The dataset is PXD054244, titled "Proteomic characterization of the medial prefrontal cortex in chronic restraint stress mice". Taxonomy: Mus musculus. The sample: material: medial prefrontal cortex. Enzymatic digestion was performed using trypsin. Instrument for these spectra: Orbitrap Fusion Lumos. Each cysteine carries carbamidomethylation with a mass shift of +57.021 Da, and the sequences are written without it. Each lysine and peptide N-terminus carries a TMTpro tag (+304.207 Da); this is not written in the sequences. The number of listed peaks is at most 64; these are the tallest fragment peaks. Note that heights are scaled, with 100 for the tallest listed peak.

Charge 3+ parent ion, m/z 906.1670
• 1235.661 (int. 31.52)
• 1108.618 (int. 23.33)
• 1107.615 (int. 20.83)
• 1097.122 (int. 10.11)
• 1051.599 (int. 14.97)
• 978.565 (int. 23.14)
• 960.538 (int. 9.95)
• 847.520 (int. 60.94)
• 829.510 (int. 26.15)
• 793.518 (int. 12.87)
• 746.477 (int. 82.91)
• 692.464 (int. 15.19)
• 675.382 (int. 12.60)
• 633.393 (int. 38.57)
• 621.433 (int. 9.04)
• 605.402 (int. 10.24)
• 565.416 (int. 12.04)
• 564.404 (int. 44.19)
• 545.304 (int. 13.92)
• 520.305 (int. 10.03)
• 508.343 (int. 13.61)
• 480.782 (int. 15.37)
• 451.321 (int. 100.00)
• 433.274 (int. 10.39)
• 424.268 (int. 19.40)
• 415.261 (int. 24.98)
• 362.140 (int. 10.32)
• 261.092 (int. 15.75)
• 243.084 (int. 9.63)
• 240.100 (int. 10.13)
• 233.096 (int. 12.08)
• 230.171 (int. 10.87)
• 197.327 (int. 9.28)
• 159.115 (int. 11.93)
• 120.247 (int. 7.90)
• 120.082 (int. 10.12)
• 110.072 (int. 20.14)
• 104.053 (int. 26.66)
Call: QSLLTMEQIMSVEETQIK (0.99)
PTMs: only the fixed ones
Formula: C105[13C]14H204N24[15N]4O38S2
Monoisotopic mass: 2715.4684 Da
Matched intensity: 73%
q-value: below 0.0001
Protein: G protein-coupled receptor kinase 3 (Grk3, Q3UYH7)
Position in protein: 598-615
Species: Mus musculus
Precursor neutral mass: 2715.479 Da
Stretches of unproven order: I9-V12
Annotated peaks: 451.321 = y1, 746.477 = b4, 847.520 = b5, 564.404 = y2, 633.393 = b3, 1235.661 = b8, 104.053 = M immonium, 829.510 = b5-H2O, 1108.618 = b7 iso1, 978.565 = b6, 1107.615 = b7, 261.092 = int ME, 692.464 = y3, 1051.599 = y6, 793.518 = y4, 233.096 = int TM, 433.274 = b1, 362.140 = int TME, 605.402 = a3, 520.305 = b2, 960.538 = b6-H2O